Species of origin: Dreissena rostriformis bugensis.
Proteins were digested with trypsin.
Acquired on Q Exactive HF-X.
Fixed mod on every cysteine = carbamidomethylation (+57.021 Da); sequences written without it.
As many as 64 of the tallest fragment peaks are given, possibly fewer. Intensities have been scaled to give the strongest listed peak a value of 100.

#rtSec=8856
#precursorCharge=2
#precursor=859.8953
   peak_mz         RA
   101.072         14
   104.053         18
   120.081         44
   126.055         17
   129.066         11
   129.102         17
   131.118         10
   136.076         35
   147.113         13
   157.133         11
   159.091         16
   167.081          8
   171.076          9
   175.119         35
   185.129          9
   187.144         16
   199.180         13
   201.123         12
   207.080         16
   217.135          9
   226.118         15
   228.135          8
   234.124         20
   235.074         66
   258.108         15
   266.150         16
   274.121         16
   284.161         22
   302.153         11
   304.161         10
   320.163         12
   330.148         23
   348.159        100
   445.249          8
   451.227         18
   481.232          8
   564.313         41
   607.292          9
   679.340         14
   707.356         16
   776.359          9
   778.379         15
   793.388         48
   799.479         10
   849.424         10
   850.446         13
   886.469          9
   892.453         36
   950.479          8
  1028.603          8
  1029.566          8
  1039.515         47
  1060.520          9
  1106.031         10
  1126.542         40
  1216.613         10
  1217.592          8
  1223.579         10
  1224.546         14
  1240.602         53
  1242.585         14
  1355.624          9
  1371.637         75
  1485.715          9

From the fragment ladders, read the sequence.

Precursor neutral mass is 1717.776 Da (m/z 859.8953, charge state 2+).

y ions read from the C-terminal end; the starting point is water plus a proton (19.018):
y1 175.119: +156.101 = R
y2 304.161: +129.042 = E
y3 451.227: +147.066 = F
y4 564.313: +113.086 = L/I
y5 679.340: +115.027 = D
y6 793.388: +114.048 = N
y7 892.453: +99.065 = V
y8 1039.515: +147.062 = F
y9 1126.542: +87.027 = S
y10 1240.602: +114.060 = N
y11 1371.637: +131.035 = M
MH+ - last y ion: 347.15 = unidentified residues

The b ions, taken from the N-terminus, build up from a proton (1.007):
b2 235.074: +234.067 = a gap (could be M(+15.99) + S, in either order)
b3 348.159: +113.085 = L/I

Together the steps give [234.067 Da]LMNSFVNDLFER, with each open stretch written as its mass. Each L may be isoleucine.

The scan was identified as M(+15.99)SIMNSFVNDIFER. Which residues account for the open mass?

234.067 = M(+15.99)S (calculated 234.067)
Its calculated mass is 1717.780 Da, and the precursor gives 1717.776.

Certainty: 99%
Peak annotations:
- b3, 348.159
- y11, 1371.637
- b2, 235.074
- y10, 1240.602
- y6, 793.388
- y8, 1039.515
- F immonium, 120.081
- y4, 564.313
- y9, 1126.542
- y7, 892.453
- y1, 175.119
- b3-H2O, 330.148
- b3-CH4SO, 284.161
- y3, 451.227
- M immonium, 104.053
- a2, 207.080
- y5, 679.340
- a3, 320.163
- int(SI), 201.123
- y10-NH3, 1223.579
- y2, 304.161
- b2-CH4SO, 171.076
- y6-NH3, 776.359